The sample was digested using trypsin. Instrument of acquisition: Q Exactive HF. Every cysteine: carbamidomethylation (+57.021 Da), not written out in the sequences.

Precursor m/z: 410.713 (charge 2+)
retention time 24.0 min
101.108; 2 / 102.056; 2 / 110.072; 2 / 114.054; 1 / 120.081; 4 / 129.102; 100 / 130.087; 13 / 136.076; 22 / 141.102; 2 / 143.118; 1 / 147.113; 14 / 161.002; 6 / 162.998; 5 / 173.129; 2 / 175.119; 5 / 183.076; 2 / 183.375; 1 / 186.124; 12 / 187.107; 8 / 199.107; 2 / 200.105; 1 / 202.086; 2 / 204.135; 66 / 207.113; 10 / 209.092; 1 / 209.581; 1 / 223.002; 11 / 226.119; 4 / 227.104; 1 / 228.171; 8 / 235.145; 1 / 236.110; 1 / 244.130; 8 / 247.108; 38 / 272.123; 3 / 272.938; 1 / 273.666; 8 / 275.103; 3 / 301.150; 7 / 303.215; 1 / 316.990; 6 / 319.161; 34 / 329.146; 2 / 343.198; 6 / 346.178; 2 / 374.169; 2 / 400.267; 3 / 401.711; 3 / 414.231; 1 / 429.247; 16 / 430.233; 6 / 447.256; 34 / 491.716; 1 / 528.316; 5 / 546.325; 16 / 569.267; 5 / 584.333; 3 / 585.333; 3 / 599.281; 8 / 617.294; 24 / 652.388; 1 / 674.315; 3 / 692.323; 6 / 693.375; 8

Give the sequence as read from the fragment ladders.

The precursor has m/z 410.713 and charge 2+, which gives a neutral mass of 819.411 Da.

We read the y series from the C-terminus, starting from water plus a proton (19.018):
y1 147.113: +128.095 = K
y2 204.135: +57.022 = G
y3 319.161: +115.026 = D
y4 447.256: +128.095 = K
y5 546.325: +99.069 = V
From: last y ion; to: whole peptide (MH+); difference: 274.09 = a gap that this step does not resolve

b ions, from the N-terminus, starting at a proton (1.007):
b ion 275.103: +274.096 = a gap that this step does not resolve
b ion 374.169: +99.066 = V
b ion 617.294: +243.125 = a gap that fits D + K, or R + S (order open)
b ion 674.315: +57.021 = G
Remainder from the last b ion to MH+ minus water: 128.09 = K

Sequence with mass gaps: [274.096]VKDGK.

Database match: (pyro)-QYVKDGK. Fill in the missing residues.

The gap of 274.096 is (pyro)-QY, calculated 274.095.
Calculated mass 819.413 Da; observed 819.411 Da.

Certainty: very high, 99%
Fragment matches: 101.108 (imm K); 129.102 (y1-H2O); 130.087 (y1-NH3); 136.076 (imm Y); 147.113 (y1); 186.124 (y2-H2O); 187.107 (y2-NH3); 204.135 (y2); 228.171 (VK internal); 244.130 (KD internal); 247.108 (a2); 273.666 (y5^2); 275.103 (b2); 301.150 (y3-H2O); 319.161 (y3); 329.146 (b6-NH3^2); 343.198 (VKD internal); 346.178 (a3); 374.169 (b3); 401.711 (parent-H2O^2); 429.247 (y4-H2O); 430.233 (y4-NH3); 447.256 (y4); 528.316 (y5-H2O); 546.325 (y5); 599.281 (b5-H2O); 617.294 (b5); 674.315 (b6)